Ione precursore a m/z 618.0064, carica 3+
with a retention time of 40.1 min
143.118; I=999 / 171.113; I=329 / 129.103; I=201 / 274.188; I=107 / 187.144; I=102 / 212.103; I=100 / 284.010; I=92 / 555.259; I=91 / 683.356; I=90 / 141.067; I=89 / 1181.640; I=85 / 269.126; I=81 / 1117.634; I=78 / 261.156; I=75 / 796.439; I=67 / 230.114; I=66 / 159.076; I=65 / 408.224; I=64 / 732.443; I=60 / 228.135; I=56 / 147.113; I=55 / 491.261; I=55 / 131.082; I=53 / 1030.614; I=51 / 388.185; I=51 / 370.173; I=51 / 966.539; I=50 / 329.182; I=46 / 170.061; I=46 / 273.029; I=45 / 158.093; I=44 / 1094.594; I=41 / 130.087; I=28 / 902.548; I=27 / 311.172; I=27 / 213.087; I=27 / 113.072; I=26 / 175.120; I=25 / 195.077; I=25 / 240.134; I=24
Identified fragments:
- 147.113: y1 +K
- 261.156: y2 +N
- 131.082: y2++
- 408.224: y3 +F
- 555.259: y4 +M(ox)
- 683.356: y5 +K
- 796.439: y6 +L
- 966.539: y8 +GL
- 1094.594: y10 +GA
- 1181.640: y11 +S
- 171.113: b2 +AV
- 228.135: b3 +G
- 329.182: b4 +T
- 129.103: y1-H2O
- 130.087: y1-NH3
- 491.261: y4-CH4SO
- 732.443: y6-CH4SO
- 902.548: y8-CH4SO
- 1117.634: y11-CH4SO
- 311.172: b4-H2O
- 143.118: a2
- 141.067: internal-GT-H2O
- 159.076: internal-GT
- 212.103: internal-TQ-H2O
- 230.114: internal-TQ
- 388.185: internal-GTQT
Possible peptides:
  AVGTQTLSGAGLLKM(ox)FNK	0.99
Modifications: oxidation on M15 | Molecular formula: C81H138N22O25S | Error: +2.7 ppm | Bonds covered: 12 of 17 | Organism: Homo sapiens | Observed mass: 1850.997 Da

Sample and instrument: Sample source (organism): Homo sapiens. Cleaved with trypsin. Dissociation method: HCD.